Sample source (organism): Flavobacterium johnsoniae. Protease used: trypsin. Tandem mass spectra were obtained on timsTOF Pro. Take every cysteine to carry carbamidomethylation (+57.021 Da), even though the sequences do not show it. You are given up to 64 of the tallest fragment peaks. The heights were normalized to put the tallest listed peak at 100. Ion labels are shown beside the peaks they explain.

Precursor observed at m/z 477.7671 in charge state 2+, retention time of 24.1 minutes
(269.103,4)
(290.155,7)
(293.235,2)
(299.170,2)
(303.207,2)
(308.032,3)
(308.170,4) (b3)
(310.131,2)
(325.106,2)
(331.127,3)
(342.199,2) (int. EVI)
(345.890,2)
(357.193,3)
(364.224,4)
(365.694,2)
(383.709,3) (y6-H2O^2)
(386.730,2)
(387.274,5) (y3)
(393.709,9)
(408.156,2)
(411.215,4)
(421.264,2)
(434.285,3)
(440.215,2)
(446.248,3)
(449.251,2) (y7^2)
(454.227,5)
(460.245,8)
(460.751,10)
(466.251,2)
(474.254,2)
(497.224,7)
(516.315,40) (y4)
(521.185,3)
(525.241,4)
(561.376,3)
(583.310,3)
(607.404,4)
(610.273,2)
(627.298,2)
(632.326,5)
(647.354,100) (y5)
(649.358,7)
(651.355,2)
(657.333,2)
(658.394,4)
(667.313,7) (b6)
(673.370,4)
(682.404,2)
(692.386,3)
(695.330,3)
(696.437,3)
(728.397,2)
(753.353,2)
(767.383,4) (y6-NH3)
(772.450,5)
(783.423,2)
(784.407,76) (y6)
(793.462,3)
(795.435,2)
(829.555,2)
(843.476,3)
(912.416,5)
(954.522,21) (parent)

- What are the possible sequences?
  GIHMEVIR
Assignment confidence: 99%
Other possibilities: none found

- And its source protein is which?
  Protease-4 (SAMN05444388_101194, A0A1M5G010), residues 176 to 183; it is shared, with other genes numbering 1.